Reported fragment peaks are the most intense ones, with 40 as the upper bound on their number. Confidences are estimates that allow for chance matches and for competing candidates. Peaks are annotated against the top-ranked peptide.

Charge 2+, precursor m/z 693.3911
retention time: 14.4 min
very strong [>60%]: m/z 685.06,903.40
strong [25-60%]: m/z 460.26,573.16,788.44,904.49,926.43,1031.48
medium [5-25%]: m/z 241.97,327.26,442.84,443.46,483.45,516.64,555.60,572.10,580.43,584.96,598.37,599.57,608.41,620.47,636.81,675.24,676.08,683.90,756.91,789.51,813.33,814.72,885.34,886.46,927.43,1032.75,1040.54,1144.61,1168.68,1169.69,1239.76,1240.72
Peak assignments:
241.97 b(3)+
327.26 a(4)+
460.26 y(4)+
483.45 b(5)+
516.64 y(9)++
573.16 y(5)+
580.43 b(6)-H2O+
584.96 b(11)++
598.37 b(6)+
608.41 y(11)++
620.47 b(12)++
636.81 y(12)++
788.44 y(7)+
789.51 y(7)+ 13C
813.33 b(8)+
885.34 y(8)-H2O+
903.40 y(8)+
904.49 y(8)+ 13C
926.43 b(9)+
927.43 b(9)+ 13C
1031.48 y(9)+
1040.54 b(10)+
1144.61 y(10)+
1168.68 b(11)+
1169.69 b(11)+ 13C
1239.76 b(12)+
1240.72 b(12)+ 13C
Likeliest peptide: LGALKDSQINQAK
Estimated probability: 0.99
Modified residues: none | Monoisotopic mass: 1384.7674 Da | Cleavages seen: 11 of 12 | From protein: Tyrosine--tRNA ligase (tyrS, A0A1F2PKD1) | Residues: 279-291 | Taxon: Acetobacterium wieringae | Neutral mass: 1384.768 Da | Stretches of unproven order: S7-Q8

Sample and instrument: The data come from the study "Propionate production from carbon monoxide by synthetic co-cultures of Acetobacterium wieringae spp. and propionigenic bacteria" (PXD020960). Species listed for the study: Acetobacterium wieringae and Anaerotignum neopropionicum DSM 3847. Experimental condition: strain: Acetobacterium wieringae strain JM + Anaerotignum neopropionicum DSM 3847; material: cell pellet; treatment: carbon monoxide with 20 mM acetate; medium: basal medium with 1 mM formate, 0.1 g/L yeast extract, 20 mM acetate, CO/N2/CO2 (50:30:20) headspace; time: day 4; extract: SDS lysate, in-gel trypsin digest; fraction: gel slice 2. The proteins had been digested by trypsin. Which instrument and fragmentation? LTQ Orbitrap and CID. Expect fragment mass errors of up to 0.5 m/z.